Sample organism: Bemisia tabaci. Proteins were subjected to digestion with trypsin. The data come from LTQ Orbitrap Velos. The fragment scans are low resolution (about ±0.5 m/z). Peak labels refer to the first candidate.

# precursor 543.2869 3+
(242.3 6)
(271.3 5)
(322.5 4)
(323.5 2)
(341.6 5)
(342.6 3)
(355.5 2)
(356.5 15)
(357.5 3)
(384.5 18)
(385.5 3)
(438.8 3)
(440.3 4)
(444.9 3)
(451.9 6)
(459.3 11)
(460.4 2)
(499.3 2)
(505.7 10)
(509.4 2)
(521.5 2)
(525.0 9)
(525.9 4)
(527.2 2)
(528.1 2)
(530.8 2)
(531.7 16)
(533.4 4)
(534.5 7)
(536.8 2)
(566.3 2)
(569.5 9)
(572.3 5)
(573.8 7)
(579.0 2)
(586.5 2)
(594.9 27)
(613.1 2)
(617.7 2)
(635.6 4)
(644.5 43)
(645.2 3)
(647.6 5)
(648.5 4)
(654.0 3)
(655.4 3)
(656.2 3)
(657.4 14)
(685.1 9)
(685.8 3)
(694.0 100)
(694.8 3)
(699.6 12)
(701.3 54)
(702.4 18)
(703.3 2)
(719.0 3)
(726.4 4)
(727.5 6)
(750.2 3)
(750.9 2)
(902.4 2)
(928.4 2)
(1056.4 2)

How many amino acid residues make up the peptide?
The peptide is 14 residues long.

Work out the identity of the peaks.
459.3: y3 +HFR
572.3: y4 +I
701.3: y5 +E
451.9: y7(2+) +SN
509.4: y8(2+) +D
566.3: y9(2+) +N
594.9: y10(2+) +G
644.5: y11(2+) +V
694.0: y12(2+) +V
505.7: y13(3+) +K
242.3: b2 +LK
440.3: b4 +VV
726.4: b7 +GND
654.0: b12(2+)
727.5: b13(2+) +F
685.1: y12-H2O(2+)
460.4: y3 iso1
702.4: y5 iso1

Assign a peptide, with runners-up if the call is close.
LKVVGNDSNEIHFR - 90%